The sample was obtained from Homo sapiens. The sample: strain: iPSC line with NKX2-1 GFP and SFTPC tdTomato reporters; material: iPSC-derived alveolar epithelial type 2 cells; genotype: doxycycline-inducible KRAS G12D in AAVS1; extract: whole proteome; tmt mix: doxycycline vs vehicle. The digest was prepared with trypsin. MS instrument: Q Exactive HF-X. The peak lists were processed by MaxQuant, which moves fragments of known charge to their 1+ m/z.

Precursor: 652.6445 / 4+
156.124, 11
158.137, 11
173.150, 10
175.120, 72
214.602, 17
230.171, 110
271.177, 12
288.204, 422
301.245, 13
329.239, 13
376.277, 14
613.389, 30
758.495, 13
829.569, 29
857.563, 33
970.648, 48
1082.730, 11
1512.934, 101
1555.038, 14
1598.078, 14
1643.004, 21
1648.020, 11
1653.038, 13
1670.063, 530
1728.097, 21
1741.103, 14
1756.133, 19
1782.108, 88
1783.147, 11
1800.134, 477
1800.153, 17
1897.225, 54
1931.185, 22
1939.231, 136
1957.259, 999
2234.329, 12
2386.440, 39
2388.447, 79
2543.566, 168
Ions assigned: 376.277 = y1 +K[TMT6plex], 329.239 = b1 +[TMT6plex]-V, 1931.185 = b12, 613.389 = y4-64, 970.648 = y5-64, 1756.133 = y10-64, 301.245 = a1, 230.171 = cleaved tag
Suggested sequence: [TMT6plex]-VVASSDK[TMT6plex]TVEVK[TMT6plex]PGM[Oxidation]K[TMT6plex]
Conf.: 60%